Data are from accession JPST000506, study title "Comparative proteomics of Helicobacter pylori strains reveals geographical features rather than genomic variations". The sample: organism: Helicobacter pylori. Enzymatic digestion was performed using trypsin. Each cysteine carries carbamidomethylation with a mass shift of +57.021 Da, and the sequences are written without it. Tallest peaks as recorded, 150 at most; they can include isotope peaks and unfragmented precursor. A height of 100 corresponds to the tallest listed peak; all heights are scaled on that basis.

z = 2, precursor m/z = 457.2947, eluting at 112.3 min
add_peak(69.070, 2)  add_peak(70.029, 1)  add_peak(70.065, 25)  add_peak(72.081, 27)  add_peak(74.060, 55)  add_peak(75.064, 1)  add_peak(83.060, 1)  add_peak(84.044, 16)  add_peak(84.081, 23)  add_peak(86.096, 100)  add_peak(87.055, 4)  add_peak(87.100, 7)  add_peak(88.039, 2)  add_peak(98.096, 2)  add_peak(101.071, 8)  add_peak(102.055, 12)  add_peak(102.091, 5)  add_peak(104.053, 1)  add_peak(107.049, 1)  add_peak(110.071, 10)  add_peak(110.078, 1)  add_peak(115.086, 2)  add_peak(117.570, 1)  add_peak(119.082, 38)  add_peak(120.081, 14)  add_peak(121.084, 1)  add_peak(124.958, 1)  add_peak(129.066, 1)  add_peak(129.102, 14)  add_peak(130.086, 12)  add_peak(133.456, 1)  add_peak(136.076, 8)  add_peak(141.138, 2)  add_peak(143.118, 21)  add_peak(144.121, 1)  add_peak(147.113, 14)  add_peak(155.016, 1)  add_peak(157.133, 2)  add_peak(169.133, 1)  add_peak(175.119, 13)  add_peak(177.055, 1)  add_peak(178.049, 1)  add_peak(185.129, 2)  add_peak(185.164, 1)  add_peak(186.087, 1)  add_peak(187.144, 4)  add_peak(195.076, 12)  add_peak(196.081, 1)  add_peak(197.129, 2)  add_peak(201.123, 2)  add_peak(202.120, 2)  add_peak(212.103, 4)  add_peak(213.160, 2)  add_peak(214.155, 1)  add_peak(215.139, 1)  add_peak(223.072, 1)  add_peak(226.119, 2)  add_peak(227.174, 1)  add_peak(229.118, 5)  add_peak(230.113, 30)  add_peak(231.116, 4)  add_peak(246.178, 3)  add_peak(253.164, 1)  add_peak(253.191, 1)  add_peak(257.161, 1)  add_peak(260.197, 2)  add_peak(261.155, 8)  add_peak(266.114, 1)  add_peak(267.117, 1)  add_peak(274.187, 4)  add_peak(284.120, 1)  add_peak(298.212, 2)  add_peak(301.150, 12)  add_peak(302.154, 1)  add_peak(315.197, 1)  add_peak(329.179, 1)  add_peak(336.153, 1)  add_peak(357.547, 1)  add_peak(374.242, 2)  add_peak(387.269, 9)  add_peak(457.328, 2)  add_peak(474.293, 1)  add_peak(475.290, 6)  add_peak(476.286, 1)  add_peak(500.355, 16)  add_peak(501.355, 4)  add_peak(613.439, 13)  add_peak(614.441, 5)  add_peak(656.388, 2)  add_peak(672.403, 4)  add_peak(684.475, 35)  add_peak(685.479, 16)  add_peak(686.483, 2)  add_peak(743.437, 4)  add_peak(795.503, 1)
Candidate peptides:
1. TQALIIVR: 99%
Formula: C41H76N12O11 | Monoisotopic mass: 912.5757 Da | Mass error: -0.9 ppm | Bond coverage: 6 of 7 | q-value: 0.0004 | Measured neutral mass: 912.575 Da | Order taken from the database: T1-Q2
Marked peaks: [(86.096, "Imm-L/I"), (74.060, "a1"), (684.475, "y6"), (230.113, "b2"), (72.081, "Imm-V"), (685.479, "y6 iso1"), (84.044, "Imm-Q-NH3"), (500.355, "y4"), (175.119, "y1"), (613.439, "y5"), (301.150, "b3"), (387.269, "y3"), (101.071, "Imm-Q"), (87.100, "Imm-L/I iso1"), (614.441, "y5 iso1"), (212.103, "b2-H2O"), (501.355, "y4 iso1"), (274.187, "y2"), (231.116, "b2 iso1"), (298.212, "int ALI"), (686.483, "y6 iso2"), (202.120, "a2"), (157.133, "int AL-CO"), (213.160, "int IV"), (185.129, "int AL"), (185.164, "int IV-CO"), (795.503, "y7-NH3"), (257.161, "y2-NH3"), (227.174, "int LI"), (302.154, "b3 iso1"), (75.064, "a1 iso1"), (284.120, "b3-NH3")]